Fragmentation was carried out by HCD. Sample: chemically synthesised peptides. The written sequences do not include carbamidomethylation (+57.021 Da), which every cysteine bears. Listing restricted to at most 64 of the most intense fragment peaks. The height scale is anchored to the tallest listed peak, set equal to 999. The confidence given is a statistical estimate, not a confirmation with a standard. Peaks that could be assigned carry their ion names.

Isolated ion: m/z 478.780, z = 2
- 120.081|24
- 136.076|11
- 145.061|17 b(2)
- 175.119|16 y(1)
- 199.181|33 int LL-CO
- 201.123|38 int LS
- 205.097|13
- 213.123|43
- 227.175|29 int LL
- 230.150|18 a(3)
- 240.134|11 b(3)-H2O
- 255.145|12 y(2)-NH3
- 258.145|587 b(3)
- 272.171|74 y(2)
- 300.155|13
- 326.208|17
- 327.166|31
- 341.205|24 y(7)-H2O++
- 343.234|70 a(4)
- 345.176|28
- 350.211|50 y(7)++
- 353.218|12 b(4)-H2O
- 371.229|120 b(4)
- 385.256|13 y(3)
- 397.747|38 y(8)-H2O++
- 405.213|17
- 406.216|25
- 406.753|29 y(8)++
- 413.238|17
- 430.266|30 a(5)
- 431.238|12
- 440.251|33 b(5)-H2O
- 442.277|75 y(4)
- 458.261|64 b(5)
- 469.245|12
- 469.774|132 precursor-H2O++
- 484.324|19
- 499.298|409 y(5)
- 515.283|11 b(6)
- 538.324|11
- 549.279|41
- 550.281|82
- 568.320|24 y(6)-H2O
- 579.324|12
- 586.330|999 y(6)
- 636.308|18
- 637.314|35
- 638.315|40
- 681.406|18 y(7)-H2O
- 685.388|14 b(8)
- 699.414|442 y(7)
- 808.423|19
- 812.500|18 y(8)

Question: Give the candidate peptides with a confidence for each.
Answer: {"SGLLSGGLPR": "99%"}